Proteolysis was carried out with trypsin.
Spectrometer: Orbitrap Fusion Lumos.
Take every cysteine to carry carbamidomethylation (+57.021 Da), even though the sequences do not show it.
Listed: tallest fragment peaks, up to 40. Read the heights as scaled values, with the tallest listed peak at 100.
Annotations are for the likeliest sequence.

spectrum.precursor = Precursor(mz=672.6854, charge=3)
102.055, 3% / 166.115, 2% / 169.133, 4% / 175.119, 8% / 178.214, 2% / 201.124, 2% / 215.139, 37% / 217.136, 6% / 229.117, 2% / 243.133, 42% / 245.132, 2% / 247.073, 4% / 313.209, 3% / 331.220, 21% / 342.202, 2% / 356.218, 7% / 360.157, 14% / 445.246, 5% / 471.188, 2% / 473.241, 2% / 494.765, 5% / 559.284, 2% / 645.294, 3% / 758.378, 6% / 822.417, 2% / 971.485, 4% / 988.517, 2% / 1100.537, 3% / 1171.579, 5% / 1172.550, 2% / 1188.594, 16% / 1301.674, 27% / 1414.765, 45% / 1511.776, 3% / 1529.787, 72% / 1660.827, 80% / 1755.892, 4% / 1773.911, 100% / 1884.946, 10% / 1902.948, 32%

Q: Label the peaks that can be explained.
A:
175.119	y(1)
331.220	y(2)
166.115	y(2)^2
988.517	y(8)
494.765	y(8)^2
559.284	y(9)^2
1188.594	y(10)
1301.674	y(11)
1414.765	y(12)
1529.787	y(13)
1660.827	y(14)
1773.911	y(15)
1902.948	y(16)
243.133	b(2)
356.218	b(3)
313.209	y(2)-18
645.294	y(5)-17
758.378	y(6)-17
971.485	y(8)-17
1100.537	y(9)-17
1171.579	y(10)-17
1511.776	y(13)-18
1755.892	y(15)-18
1884.946	y(16)-18
215.139	a(2)
201.124	internal-LS
217.136	internal-LM-28
229.117	internal-DI
245.132	internal-LM
247.073	internal-MD
342.202	internal-DII
360.157	internal-LMD
473.241	internal-LMDI
102.055	imm E

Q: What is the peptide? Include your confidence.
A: LELMDIIAENVLSEDRR - 99%

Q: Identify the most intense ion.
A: The signal at m/z 1773.911 corresponds to y(15), namely the last 15 residues (LMDIIAENVLSEDRR), charge 1+.

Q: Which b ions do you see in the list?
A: b2 and b3.

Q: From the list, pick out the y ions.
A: y1, y2, y8, y9, y10, y11, y12, y13, y14, y15 and y16.